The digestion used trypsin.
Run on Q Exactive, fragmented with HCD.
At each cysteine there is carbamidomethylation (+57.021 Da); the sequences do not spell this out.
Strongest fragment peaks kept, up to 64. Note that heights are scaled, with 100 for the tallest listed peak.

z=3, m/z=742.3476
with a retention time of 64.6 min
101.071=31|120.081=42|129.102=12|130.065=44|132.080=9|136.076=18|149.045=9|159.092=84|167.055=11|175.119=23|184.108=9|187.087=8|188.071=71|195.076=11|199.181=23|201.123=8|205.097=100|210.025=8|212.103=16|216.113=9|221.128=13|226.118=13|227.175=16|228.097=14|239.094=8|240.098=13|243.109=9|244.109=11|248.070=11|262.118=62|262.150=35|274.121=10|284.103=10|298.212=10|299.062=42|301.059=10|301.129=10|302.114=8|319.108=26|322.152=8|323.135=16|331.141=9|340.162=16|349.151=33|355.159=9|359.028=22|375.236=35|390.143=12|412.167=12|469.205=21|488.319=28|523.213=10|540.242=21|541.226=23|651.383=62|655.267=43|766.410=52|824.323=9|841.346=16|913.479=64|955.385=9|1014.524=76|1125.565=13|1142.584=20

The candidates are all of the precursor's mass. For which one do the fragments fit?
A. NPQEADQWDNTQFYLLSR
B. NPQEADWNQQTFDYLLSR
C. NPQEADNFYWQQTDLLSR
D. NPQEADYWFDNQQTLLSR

Answer B: NPQEADWNQQTFDYLLSR.

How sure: confident, 99%
Matched peaks: y1 at 175.119, y2 at 262.150, y3 at 375.236, y4 at 488.319, y5 at 651.383, y6 at 766.410, y7 at 913.479, y8 at 1014.524, y9 at 1142.584, b2 at 212.103, b3 at 340.162, b4 at 469.205, b5 at 540.242, b6 at 655.267, b7 at 841.346, b8 at 955.385, y9-NH3 at 1125.565, b2-NH3 at 195.076, b3-H2O at 322.152, b3-NH3 at 323.135, b5-NH3 at 523.213, b7-NH3 at 824.323, a2 at 184.108, internal LL-CO at 199.181, internal LS at 201.123, internal PQ at 226.118, internal LL at 227.175, internal NQ at 243.109, internal DW-CO at 274.121, internal WN at 301.129, internal DW at 302.114, internal PQE at 355.159, internal PQEAD at 541.226, imm Q at 101.071, imm F at 120.081, imm Y at 136.076, imm W at 159.092